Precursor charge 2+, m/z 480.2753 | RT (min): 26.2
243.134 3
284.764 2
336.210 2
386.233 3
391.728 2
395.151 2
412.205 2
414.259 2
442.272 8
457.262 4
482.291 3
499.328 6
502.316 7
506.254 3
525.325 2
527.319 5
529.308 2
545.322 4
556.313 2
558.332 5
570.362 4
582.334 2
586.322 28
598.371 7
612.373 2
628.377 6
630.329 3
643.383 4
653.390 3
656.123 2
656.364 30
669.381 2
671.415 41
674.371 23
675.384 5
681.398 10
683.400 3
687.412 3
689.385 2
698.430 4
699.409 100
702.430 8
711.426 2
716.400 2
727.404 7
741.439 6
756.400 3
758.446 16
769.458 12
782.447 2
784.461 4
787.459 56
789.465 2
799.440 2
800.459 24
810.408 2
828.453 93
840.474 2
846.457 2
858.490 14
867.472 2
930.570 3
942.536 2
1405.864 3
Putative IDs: {"TAIRSGLEL": "high"}
Elemental formula: C41H74N12O14; Mass error: -9.1 ppm; Matched intensity: 73%; Protein: Sister chromatid cohesion protein PDS5 homolog A (PDS5A, Q29RF7); Position in protein: 654-662; Species: Homo sapiens; Measured neutral mass: 958.536 Da; Order not shown by the fragments: none
Identified fragments: y(2)-H2O+ (243.13); b(4)+ (442.27); b(5)+ (529.31); a(6)+ (558.33); b(6)+ (586.32); y(6)-H2O+ (656.36); a(7)+ (671.42); y(6)+ (674.37); y(6)+ 13C (675.38); b(7)-H2O+ (681.40); b(7)+ (699.41); y(7)-H2O+ (769.46); y(7)+ (787.46); a(8)+ (800.46); b(8)+ (828.45); y(8)-H2O+ (840.47); y(8)+ (858.49)

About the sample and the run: The specimen is from Homo sapiens. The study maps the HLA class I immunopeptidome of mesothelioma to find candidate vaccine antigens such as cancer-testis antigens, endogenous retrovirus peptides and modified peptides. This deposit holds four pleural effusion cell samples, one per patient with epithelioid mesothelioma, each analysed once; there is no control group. Experimental condition: material: pleural effusion cells; clinical group: epithelioid malignant pleural mesothelioma; extract: HLA class I peptides (W6/32 immunoprecipitation). Undigested sample; no protease applied. Recorded on Bruker Daltonics timsTOF series.